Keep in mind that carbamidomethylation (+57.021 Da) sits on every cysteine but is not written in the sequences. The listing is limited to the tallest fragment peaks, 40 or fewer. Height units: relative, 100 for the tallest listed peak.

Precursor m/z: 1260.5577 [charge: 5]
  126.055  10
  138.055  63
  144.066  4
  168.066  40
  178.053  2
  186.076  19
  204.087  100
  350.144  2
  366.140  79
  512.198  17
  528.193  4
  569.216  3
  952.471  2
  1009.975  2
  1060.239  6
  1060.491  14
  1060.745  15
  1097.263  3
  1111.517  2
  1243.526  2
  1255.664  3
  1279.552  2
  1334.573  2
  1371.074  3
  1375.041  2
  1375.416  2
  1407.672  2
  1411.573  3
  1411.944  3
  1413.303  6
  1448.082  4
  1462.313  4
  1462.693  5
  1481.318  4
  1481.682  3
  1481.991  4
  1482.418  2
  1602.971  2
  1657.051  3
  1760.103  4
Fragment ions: none
Call: no reliable match

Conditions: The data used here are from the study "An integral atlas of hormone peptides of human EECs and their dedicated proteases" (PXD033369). The sample analysed here came from Homo sapiens. Lysates: urea lysis, methanol/chloroform peptide extraction; supernatants acidified. Reduction/alkylation, Oasis HLB SPE. Nano-LC C18 (Poroshell 50 cm), 95 min gradient, Orbitrap Exploris 480 DDA, stepped HCD. Sample conditions: genotype: CPE knockout. Digestion protease: trypsin. Instrument of acquisition: Orbitrap Exploris 480.